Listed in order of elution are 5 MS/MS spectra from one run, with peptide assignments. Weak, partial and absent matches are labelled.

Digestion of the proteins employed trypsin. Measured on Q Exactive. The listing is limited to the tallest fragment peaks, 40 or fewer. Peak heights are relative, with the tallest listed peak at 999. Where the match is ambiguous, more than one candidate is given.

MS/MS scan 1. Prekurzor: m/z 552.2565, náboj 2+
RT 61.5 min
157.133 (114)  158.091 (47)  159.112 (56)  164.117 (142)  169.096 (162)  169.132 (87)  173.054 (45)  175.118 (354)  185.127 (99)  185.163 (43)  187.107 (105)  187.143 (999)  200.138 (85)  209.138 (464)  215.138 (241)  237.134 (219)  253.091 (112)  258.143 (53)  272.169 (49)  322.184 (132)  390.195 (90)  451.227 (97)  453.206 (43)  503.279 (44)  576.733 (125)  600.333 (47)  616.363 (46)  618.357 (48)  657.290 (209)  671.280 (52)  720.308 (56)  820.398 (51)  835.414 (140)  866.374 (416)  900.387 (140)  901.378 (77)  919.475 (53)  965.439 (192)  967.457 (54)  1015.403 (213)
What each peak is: 175.12 = y1 +R | 322.18 = y2 +F | 451.23 = y3 +E | 866.37 = y6 +WND | 965.44 = y7 +V | 237.13 = b2 +HV | 158.09 = y1-NH3 | 209.14 = a2
Sequence: HVWNDEFR isolated at M+1 [confident, 99%]
Backbone bonds with an ion: 5 of 7

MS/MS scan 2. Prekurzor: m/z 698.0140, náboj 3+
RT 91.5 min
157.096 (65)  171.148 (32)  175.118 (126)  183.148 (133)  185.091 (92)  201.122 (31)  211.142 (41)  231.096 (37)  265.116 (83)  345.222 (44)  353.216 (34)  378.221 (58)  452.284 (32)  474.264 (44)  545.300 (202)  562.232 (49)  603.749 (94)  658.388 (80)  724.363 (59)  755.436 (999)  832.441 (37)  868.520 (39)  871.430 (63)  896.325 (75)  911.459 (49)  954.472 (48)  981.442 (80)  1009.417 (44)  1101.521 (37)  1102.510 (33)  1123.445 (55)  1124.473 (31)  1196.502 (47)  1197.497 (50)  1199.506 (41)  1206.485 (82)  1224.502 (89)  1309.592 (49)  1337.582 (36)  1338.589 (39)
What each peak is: 175.12 = y1 +R | 474.26 = y4 +AVE | 545.30 = y5 +A | 658.39 = y6 +I | 755.44 = y7 +P | 378.22 = y7^2 | 868.52 = y8 +I | 954.47 = y18^2 | 185.09 = b2 +SP | 896.33 = b9 | 1009.42 = b10 +L | 1123.45 = b11 +N | 1224.50 = b12 +T | 1337.58 = b13 +I | 1206.49 = b12-H2O | 157.10 = a2 | 1196.50 = a12 | 1309.59 = a13 | 183.15 = IP-CO internal | 211.14 = IP internal | 353.22 = PIAA internal | 452.28 = PIAAV internal | 1197.50 = a12 M+1 | 1338.59 = b13 M+1
Sequence: SPSTGNSQDLNTIPIAAVER, carrying a sodium ion in place of a proton (+21.982 Da) at an undetermined site [fairly confident, 90%]

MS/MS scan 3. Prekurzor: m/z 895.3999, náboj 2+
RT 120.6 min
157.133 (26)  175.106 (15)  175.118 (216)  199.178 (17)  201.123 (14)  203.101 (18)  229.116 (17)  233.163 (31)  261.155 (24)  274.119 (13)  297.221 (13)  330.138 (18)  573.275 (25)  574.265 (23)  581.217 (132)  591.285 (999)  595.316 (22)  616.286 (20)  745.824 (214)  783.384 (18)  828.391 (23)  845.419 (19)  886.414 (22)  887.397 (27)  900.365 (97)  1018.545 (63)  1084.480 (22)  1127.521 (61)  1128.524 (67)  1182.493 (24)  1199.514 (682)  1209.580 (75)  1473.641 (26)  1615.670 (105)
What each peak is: 175.12 = y1 +R | 591.29 = y5 | 1209.58 = y10 | 581.22 = b6 | 1084.48 = b10 | 1199.51 = b11 +D | 1615.67 = b15 | 330.14 = y3-NH3 | 573.28 = y5-H2O | 574.27 = y5-NH3 | 1182.49 = b11-NH3 | 157.13 = a2
Sequence: ALDSGDYLLNDPFGDR with a sodium ion in place of a proton (+21.982 Da) (unlocalised) [tentative, 40%]

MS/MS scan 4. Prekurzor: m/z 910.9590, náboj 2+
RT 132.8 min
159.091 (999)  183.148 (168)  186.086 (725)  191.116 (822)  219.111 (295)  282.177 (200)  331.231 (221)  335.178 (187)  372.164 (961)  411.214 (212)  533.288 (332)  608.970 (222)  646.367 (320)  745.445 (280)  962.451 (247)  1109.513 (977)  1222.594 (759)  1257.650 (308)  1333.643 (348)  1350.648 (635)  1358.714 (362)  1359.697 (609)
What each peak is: 533.29 = y5 | 646.37 = y6 +L | 745.45 = y7 +V | 1257.65 = y11 | 1358.71 = y12 +T | 219.11 = b2 +AF | 191.12 = a2
Sequence: AFDGATSYYVVLTDGLK isolated at M+1 [fairly confident, 90%]
Backbone bonds with an ion: 6 of 16

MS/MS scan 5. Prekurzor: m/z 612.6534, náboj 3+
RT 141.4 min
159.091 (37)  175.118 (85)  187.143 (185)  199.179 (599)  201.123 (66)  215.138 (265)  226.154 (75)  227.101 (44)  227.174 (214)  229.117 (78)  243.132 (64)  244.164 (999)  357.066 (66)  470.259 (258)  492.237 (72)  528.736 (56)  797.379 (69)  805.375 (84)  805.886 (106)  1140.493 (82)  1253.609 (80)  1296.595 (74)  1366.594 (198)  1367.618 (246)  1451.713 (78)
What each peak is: 244.16 = y2 +PK | 470.26 = y4 +PE | 1296.60 = y11 | 1367.62 = y12 +A | 805.38 = y14^2 +EL | 227.17 = b2 +IL | 1253.61 = b11 | 226.15 = y2-H2O | 199.18 = a2 | 201.12 = LD-CO internal | 215.14 = LE-CO internal | 227.10 = PE internal | 229.12 = LD internal | 243.13 = LE internal
Sequence: ILELADALDNYIPEPK plus a sodium ion in place of a proton (+21.982 Da), site not determined [tentative, 40%]